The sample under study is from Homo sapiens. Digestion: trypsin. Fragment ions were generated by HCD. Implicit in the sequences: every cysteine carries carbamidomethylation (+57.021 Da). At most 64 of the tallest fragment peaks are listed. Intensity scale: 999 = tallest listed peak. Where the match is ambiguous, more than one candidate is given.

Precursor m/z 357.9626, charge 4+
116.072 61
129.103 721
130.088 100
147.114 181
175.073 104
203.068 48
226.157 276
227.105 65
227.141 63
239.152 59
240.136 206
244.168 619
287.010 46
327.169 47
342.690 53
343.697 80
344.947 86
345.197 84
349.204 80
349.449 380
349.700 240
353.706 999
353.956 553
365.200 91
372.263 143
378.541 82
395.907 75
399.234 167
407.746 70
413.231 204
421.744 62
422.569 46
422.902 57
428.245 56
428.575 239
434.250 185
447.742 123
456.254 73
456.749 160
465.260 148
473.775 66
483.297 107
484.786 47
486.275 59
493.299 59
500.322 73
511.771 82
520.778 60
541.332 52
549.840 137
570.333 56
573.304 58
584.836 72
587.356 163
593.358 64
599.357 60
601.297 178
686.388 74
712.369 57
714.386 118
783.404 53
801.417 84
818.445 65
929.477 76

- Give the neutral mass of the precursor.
  In daltons, 1427.821, from (m/z − 1.00728) × 4.

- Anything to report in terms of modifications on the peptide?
  No modifications to list.

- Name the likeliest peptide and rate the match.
  1. KDSLRELSQKPK - confident

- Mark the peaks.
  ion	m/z
y1-H2O	129.103
y1-NH3	130.088
y1	147.114
internal DS-CO	175.073
internal DS	203.068
y2-H2O	226.157
b2-NH3	227.105
y2-NH3	227.141
y2	244.168
precursor-NH3^4+	353.706
precursor-NH3^4+ iso1	353.956
b6^2+	365.200
y3	372.263
y10^3+	395.907
b7-NH3^2+	413.231
b7^2+	421.744
b11^3+	428.245
y11^3+	434.250
b8-H2O^2+	456.254
b8-NH3^2+	456.749
b8^2+	465.260
y4-NH3	483.297
y8-NH3^2+	484.786
y8^2+	493.299
y4	500.322
b9-NH3^2+	520.778
y9-NH3^2+	541.332
y9^2+	549.840
y5-NH3	570.333
y5	587.356
y10^2+	593.358
b6-NH3	712.369